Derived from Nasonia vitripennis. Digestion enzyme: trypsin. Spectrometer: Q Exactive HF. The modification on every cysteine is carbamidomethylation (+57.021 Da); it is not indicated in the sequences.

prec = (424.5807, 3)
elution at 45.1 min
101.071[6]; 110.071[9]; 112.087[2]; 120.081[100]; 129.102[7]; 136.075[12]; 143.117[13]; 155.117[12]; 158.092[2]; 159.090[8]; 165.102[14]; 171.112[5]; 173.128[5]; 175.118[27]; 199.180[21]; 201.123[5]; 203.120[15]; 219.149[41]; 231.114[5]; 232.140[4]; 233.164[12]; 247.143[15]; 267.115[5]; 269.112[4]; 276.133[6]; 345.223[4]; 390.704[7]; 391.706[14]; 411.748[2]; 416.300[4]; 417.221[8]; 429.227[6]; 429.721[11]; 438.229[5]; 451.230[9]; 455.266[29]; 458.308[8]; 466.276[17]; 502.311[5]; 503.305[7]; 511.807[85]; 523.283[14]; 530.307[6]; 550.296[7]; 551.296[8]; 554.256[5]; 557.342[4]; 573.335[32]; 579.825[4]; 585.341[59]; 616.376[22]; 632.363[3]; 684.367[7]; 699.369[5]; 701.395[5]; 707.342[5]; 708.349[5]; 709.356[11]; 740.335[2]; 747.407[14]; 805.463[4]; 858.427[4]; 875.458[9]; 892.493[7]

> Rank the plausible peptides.
1) IIGLQDTDKLR: 99%

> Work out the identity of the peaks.
ion	m/z
y1+ +R	175.118
y3+ +KL	416.300
y5+ +TD	632.363
y6+ +D	747.407
y7+ +Q	875.458
y7++	438.229
y9++ +GL	523.283
y10++ +I	579.825
y1-NH3+	158.092
y7-NH3+	858.427
y7-H2O++	429.227
y7-NH3++	429.721
a2+	199.180
imm. Q	101.071
imm. R-NH3	112.087